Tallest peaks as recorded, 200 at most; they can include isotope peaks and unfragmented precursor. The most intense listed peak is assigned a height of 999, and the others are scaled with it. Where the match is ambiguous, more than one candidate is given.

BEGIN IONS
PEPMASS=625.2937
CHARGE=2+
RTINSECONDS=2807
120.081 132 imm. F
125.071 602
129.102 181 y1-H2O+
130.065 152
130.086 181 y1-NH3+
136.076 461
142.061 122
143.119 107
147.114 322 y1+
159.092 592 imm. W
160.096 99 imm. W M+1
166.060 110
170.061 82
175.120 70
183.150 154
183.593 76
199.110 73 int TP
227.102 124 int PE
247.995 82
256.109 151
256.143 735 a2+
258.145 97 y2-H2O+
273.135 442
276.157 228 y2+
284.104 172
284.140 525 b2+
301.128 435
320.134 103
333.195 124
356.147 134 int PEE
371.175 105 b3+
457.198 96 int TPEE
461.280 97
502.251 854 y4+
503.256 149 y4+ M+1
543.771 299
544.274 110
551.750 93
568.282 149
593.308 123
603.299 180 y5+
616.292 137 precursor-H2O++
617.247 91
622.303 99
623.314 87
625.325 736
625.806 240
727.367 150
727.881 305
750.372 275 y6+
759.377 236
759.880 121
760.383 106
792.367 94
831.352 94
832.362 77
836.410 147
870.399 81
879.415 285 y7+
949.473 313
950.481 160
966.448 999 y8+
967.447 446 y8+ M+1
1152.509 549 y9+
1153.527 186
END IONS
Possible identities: {"PWSEFTPEEK": 0.99}
Modifications: none
Error: +5.3 ppm
Matched intensity: 50%
Bonds covered: 8 of 9
Species: Aspergillus oryzae

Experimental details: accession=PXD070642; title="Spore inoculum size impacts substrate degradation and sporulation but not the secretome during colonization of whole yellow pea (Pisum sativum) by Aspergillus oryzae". Organisms in this study: Lathyrus oleraceus and Aspergillus oryzae RIB40. Aqueous extracts of colonized peas; SDC lysis, TCEP/CAA reduction-alkylation, Lys-C/trypsin digestion, C18 cleanup; nanoLC C18 85 min gradient, Orbitrap Exploris 480 DDA HCD, technical triplicates. Sample conditions: material: aqueous extract of colonized pea; time: 7 days; medium: whole yellow pea (solid-state fermentation). Digestion enzyme: trypsin. The data come from Orbitrap Exploris 480.